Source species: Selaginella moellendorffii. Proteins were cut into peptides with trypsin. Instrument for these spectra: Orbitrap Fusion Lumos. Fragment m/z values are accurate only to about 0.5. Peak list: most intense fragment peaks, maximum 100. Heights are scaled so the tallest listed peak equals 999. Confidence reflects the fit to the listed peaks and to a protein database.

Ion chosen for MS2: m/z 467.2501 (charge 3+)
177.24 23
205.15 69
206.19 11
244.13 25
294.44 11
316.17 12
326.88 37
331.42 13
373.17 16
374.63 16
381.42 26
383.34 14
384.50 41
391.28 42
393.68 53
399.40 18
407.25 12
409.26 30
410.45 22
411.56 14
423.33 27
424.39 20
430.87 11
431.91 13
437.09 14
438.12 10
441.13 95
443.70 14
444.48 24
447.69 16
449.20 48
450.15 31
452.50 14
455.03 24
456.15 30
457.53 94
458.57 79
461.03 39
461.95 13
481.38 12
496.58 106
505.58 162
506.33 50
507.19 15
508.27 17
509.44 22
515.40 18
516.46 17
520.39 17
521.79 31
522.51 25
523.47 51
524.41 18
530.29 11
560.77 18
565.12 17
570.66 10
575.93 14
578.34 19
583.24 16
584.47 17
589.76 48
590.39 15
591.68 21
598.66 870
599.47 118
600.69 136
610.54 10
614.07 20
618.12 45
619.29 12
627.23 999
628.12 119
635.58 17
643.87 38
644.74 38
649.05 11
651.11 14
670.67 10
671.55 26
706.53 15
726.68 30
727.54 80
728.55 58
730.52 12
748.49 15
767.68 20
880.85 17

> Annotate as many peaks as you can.
| m/z | ion |
|---|---|
| 205.15 | b2 |
| 326.88 | y6^2+ |
| 384.50 | y7^2+ |
| 391.28 | b3 |
| 441.13 | y8^2+ |
| 444.48 | y4 |
| 496.58 | y9-H2O^2+ |
| 505.58 | y9^2+ |
| 598.66 | y10^2+ |
| 627.23 | b11^2+ or y11^2+ |

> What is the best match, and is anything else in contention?
- FGWEIDHALLAK [0.99]

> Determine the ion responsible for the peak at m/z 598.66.
That peak, m/z 598.66, is y10^2+: the last 10 residues (WEIDHALLAK), charge 2+.

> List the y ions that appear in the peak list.
y4, y6, y7, y8, y9 and y10.